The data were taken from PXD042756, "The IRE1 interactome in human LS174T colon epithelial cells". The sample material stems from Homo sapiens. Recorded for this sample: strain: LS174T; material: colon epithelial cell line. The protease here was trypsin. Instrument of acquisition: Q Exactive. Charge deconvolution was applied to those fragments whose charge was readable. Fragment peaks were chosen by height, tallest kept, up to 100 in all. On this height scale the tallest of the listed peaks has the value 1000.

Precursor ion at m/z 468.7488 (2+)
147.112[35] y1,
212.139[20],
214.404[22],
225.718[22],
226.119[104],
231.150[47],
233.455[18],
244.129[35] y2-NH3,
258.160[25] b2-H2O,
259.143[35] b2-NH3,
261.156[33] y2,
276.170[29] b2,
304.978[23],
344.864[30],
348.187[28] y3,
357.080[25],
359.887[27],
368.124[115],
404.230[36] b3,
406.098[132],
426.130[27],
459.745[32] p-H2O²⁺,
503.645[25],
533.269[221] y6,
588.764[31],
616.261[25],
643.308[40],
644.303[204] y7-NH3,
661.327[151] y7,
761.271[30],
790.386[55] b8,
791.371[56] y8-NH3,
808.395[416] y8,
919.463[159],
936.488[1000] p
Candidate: KFQGAGSNK
Confidence: secure, 99%
Close rivals: n/a
Mods: none
Formula: C40H65N13O13
Error: +0.6 ppm
Share of listed intensity explained: 72%
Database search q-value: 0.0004
From protein: Interleukin enhancer-binding factor 3 (ILF3, Q12906)
Protein positions: 565-573
Taxon: Homo sapiens
Observed mass: 935.483 Da
Termini: one end was not made by the enzyme
Residues whose order the peaks leave open: G4-G6